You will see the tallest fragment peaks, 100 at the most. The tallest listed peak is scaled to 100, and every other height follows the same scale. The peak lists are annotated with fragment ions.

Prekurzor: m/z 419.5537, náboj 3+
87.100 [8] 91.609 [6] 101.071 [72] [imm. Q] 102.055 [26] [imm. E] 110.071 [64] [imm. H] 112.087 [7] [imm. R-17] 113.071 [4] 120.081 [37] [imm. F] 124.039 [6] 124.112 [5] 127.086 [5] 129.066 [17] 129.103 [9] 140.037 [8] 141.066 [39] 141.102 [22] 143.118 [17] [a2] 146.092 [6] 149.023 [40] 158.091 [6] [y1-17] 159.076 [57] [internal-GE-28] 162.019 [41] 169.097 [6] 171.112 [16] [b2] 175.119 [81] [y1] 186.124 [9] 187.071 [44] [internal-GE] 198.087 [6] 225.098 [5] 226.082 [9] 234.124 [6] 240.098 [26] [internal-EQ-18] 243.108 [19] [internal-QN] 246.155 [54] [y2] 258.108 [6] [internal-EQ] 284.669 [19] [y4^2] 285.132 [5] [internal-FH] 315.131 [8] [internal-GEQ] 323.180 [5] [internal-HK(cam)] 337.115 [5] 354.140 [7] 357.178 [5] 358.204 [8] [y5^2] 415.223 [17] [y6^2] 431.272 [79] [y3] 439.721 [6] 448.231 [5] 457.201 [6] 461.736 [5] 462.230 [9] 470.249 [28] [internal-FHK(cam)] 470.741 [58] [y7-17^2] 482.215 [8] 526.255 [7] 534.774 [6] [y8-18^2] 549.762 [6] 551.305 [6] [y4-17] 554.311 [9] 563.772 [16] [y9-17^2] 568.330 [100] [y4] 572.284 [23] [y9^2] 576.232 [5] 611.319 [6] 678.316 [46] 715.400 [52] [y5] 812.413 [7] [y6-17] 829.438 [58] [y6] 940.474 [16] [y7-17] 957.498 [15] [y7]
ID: LGEQNFHK(cam)AR
Probability correct: 90%
Elemental formula: C54H85N19O16
Cleavages seen: 9 of 9
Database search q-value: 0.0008
Protein match: Collagen alpha-2(VI) chain (COL6A2, P12110)
Position in protein: 844-853
Taxon: Homo sapiens
Residues the ladder does not order: none

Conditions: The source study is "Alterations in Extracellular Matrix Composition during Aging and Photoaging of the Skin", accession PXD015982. In terms of species, the sample is from Homo sapiens. The study examines how intrinsic aging and photoaging change the proteomic composition of the human dermal extracellular matrix. Skin from six donors in two groups (likely young and aged) was sampled at the hip, the inner arm (sun-protected) and the forearm (sun-exposed). Each sample was split into sequential cellular, soluble ECM and insoluble ECM fractions, which were analysed separately. The proteins had been digested by trypsin. MS used: LTQ Orbitrap Velos.